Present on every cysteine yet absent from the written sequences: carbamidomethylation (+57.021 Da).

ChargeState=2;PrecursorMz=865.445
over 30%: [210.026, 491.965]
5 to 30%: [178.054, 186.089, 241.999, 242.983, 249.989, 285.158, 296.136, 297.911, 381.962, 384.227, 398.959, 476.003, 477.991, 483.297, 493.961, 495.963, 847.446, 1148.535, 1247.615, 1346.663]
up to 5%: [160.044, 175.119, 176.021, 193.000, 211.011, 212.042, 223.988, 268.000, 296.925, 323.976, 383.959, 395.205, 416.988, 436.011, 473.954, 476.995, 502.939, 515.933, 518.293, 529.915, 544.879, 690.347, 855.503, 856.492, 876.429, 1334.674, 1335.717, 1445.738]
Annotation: 518.29 [y5], 690.35 [y7 +GD], 876.43 [y8 +W], 1148.54 [y11 +GSQ], 1247.62 [y12 +V], 1346.66 [y13 +V], 1445.74 [y14 +V], 186.09 [b2 +AN], 285.16 [b3 +V], 384.23 [b4 +V], 483.30 [b5 +V]
Match: ANVVVVGSQWGDEGKGK (near certain)
Modifications: none; Monoisotopic mass: 1728.8795 Da; Intensity explained: 25%; Bond coverage: 8 of 16; Measured neutral mass: 1728.875 Da; Order taken from the database: A1-N2, G7-Q9, G11-D12, E13-K17

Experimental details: Peptides were produced with trypsin as the protease. The instrument was Q Exactive.